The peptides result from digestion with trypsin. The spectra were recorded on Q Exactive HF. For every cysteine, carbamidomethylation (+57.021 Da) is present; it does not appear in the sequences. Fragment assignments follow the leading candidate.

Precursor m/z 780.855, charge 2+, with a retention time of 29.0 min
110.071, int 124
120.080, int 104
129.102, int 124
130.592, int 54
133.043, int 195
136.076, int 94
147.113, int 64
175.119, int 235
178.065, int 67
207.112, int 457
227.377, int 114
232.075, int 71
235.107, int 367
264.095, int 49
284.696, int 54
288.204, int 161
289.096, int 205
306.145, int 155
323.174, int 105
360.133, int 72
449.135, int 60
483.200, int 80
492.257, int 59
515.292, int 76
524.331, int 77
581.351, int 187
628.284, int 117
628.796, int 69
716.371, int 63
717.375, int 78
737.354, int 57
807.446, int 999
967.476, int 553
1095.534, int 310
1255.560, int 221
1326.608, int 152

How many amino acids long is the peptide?
The peptide has 13 residues.

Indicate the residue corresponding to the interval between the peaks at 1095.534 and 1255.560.
Observed difference: 160.026. Matching residue: cysteine (C) with carbamidomethylation. Residue mass: 160.031.

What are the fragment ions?
110.071,imm H
120.080,imm F
133.043,imm C(cam)
175.119,y1
207.112,a2
232.075,internal AC
235.107,b2
288.204,y2
289.096,internal CQ
306.145,b3
360.133,internal ACQ
524.331,y4
581.351,y5
628.284,y10++
807.446,y7
967.476,y8
1095.534,y9
1255.560,y10
1326.608,y11

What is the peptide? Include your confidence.
SFACQCPEGHVLR, very strong

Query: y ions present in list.
y1, y2, y4, y5, y7, y8, y9, y10 and y11.